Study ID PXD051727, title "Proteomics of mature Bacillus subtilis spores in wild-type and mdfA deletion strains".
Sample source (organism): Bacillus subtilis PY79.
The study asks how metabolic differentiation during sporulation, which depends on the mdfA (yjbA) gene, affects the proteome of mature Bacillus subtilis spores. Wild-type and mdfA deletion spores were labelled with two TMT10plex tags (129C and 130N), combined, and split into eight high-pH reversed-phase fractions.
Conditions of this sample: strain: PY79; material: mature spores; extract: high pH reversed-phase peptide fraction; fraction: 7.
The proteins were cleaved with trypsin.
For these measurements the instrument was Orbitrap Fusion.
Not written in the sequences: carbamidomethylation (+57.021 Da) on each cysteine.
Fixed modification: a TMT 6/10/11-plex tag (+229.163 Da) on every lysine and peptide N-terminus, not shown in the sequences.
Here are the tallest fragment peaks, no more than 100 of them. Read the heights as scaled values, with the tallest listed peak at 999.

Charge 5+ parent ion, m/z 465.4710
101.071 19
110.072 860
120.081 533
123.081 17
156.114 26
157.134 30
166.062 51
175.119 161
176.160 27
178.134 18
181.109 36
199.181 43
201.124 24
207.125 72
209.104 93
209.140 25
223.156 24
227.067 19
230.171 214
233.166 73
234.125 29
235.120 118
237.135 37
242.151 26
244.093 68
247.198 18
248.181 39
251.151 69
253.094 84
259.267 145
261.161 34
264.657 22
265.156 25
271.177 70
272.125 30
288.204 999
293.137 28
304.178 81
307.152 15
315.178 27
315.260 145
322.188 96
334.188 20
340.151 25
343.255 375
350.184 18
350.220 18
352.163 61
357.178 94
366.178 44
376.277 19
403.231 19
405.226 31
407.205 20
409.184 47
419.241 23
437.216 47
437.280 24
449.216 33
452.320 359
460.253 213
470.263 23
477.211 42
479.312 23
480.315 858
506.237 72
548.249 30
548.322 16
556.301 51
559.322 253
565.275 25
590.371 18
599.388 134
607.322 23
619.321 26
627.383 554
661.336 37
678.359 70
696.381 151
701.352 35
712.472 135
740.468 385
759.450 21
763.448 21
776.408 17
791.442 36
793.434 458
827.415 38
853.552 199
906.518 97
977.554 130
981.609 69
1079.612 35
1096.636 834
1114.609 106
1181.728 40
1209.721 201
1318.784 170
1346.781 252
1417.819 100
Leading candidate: LHFLLQDLHALPHVGDIR
Confidence: high
Formula: C105[13C]4H172N29[15N]O26 | Share of listed intensity explained: 87% | Backbone bonds with an ion: 17 of 17 | From protein: L-Lysine--8-amino-7-oxononanoate transaminase (bioK, P53555) | Location: 351-368 | Protein's organism: Bacillus subtilis | Measured neutral mass: 2322.319 Da
Fragment ions:
y1: 175.119
y2: 288.204
y3: 403.231
y4: 460.253
y5: 559.322
y6: 696.381
y7: 793.434
y8: 906.518
y9: 977.554
y10: 1114.609
b1: 343.255
b2: 480.315
b3: 627.383
b4: 740.468
b5: 853.552
b6: 981.609
b7: 1096.636
b8: 1209.721
b9: 1346.781
b10: 1417.819
y2-NH3: 271.177
y7-NH3: 776.408
b7-NH3: 1079.612
a1: 315.260
a2: 452.320
a3: 599.388
a4: 712.472
a8: 1181.728
a9: 1318.784
int(HA-CO): 181.109
int(PH-CO): 207.125
int(HA): 209.104
int(HV-CO): 209.140
int(LH-CO): 223.156
int(FL-CO): 233.166
int(PH): 235.120
int(HV): 237.135
int(LQ): 242.151
int(QD): 244.093
int(LH): 251.151
int(FL): 261.161
int(VGD): 272.125
int(LHA): 322.188
int(PHV): 334.188
int(LQD): 357.178
int(DLH): 366.178
int(HVGD): 409.184
int(HALP): 419.241
int(DLHA): 437.216
int(LLQD): 470.263
int(PHVGD): 506.237
int(PHVGDI): 619.321
imm Q: 101.071
imm H: 110.072
imm F: 120.081
tag ion: 230.171